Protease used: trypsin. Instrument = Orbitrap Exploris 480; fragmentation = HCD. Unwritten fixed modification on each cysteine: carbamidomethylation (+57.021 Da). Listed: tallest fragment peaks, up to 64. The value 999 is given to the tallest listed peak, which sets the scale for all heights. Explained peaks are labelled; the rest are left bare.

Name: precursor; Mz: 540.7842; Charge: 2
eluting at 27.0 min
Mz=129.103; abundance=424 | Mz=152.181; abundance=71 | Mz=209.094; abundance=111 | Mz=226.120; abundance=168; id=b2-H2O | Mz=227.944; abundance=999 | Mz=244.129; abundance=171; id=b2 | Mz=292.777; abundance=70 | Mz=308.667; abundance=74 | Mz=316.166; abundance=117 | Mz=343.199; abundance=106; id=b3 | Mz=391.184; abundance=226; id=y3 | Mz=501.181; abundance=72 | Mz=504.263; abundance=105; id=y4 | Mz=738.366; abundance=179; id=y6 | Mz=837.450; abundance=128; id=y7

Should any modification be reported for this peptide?
Modifications to report: none.

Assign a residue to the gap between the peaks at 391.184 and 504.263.
Observed 113.079, residue mass 113.084, matched to leucine or isoleucine (L/I).

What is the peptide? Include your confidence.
{"DKVSFIKDE": "almost certain, 99%"}

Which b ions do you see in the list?
b2 and b3.

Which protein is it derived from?
Syntaxin-binding protein 3 (GW7_20112, G5BQU8, Heterocephalus glaber), residues 586 to 594 (not unique: other genes encoding it, 1).

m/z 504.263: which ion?
mz=504.263; ion=y4; description=the last 4 residues (IKDE), charge 1+

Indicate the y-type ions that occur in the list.
y3, y4, y6 and y7.